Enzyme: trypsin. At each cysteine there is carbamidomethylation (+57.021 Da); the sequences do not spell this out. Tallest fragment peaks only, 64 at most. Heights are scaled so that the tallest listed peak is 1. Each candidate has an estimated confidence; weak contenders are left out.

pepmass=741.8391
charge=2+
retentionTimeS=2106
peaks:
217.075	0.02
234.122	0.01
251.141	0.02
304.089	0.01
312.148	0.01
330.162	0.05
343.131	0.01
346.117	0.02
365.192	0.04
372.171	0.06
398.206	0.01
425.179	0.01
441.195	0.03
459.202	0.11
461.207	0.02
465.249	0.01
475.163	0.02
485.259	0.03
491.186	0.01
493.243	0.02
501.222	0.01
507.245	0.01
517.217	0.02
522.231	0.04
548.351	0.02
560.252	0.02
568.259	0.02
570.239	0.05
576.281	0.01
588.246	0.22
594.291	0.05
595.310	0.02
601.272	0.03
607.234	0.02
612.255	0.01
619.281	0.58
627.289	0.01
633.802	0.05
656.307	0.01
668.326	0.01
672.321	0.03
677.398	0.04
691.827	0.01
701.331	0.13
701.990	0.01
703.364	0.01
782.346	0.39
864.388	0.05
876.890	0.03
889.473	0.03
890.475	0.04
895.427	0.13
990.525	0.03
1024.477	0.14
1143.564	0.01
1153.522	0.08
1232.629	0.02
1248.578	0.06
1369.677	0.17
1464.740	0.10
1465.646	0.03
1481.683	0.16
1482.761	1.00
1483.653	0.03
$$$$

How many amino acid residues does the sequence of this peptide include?
It contains 13 residues.

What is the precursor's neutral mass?
1481.664 Da, i.e. (m/z − 1.00728) × 2.

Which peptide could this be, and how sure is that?
SELEEIYPCASGK (confident)

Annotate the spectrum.
312.148 -> b3-H2O | 330.162 -> b3 | 441.195 -> b4-H2O | 459.202 -> b4 | 485.259 -> int LEEI | 522.231 -> y5 | 560.252 -> a5 | 568.259 -> y10-H2O++ | 570.239 -> b5-H2O | 588.246 -> b5 | 601.272 -> y6-H2O | 619.281 -> y6 | 633.802 -> y11++ | 701.331 -> b6 | 782.346 -> y7 | 864.388 -> b7 | 895.427 -> y8 | 1024.477 -> y9 | 1153.522 -> y10 | 1248.578 -> y11-H2O